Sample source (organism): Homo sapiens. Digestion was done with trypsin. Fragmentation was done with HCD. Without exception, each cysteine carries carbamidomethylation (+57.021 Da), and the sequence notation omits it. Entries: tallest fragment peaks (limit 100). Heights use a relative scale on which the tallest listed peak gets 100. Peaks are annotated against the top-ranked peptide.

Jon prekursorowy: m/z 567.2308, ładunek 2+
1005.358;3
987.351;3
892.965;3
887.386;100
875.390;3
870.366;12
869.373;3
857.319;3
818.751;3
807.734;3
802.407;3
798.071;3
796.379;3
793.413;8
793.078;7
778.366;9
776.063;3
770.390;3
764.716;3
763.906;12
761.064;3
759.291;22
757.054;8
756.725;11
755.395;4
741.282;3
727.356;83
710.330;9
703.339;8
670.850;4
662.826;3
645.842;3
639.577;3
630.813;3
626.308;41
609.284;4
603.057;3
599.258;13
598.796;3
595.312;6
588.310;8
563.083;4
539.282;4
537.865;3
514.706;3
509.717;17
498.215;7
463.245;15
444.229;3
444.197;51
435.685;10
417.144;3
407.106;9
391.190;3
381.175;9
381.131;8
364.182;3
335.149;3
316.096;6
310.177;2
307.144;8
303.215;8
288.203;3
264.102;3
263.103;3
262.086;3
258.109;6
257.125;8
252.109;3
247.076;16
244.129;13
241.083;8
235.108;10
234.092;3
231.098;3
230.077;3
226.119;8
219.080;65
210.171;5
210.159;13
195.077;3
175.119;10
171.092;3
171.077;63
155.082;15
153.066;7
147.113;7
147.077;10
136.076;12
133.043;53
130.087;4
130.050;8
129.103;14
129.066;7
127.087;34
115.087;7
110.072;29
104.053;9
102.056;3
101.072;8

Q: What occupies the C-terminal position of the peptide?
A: Residue: lysine (K).

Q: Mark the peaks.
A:
imm M: 104.053
y1-H2O: 129.103
y1-NH3: 130.087
imm C(cam): 133.043
imm Y: 136.076
y1: 147.113
a2: 219.080
internal-CT-CO: 234.092
b2: 247.076
internal-CT: 262.086
y2: 303.215
y5(2+): 364.182
b3: 407.106
y6-NH3(2+): 435.685
y6(2+): 444.197
y3: 463.245
y7(2+): 509.717
y4-NH3: 609.284
y4: 626.308
y5-NH3: 710.330
y5: 727.356
y6-H2O: 869.373
y6-NH3: 870.366
y6: 887.386
b7: 987.351

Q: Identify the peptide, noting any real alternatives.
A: DMCTYCRK [secure]

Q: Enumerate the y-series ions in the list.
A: y1, y2, y3, y4, y5, y6 and y7.